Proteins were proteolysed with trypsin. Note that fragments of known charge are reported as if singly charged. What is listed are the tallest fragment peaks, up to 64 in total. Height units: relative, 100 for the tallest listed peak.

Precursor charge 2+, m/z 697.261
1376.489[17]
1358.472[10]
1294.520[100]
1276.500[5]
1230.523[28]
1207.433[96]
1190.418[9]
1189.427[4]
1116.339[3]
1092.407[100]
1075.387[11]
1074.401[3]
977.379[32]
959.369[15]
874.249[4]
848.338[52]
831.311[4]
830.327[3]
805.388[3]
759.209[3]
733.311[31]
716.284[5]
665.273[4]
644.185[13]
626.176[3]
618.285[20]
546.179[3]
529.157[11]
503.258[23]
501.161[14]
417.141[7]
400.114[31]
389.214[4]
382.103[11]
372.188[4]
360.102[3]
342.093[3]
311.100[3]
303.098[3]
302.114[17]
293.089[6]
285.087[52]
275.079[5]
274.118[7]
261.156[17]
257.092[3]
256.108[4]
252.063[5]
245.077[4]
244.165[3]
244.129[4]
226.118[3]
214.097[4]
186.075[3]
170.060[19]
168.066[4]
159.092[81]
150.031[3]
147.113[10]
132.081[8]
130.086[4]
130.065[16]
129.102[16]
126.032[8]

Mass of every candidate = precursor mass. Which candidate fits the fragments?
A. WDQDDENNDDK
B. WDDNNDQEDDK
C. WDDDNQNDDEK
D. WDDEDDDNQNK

The peptide is WDDEDDDNQNK (D).

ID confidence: firm
Interpreted peaks:
y1-H2O 129.102
y1-NH3 130.086
y1 147.113
immonium W 159.092
y2-NH3 244.129
int. DE 245.077
y2 261.156
a2 274.118
b2 302.114
int. DDE-H2O 342.093
int. DDE 360.102
y3-NH3 372.188
y3 389.214
b3 417.141
y4 503.258
b4 546.179
y5 618.285
y6-NH3 716.284
y6 733.311
y7-H2O 830.327
y7-NH3 831.311
y7 848.338
y8-H2O 959.369
y8 977.379
y9-H2O 1074.401
y9-NH3 1075.387
y9 1092.407
b9-NH3 1116.339
y10-H2O 1189.427
y10-NH3 1190.418
y10 1207.433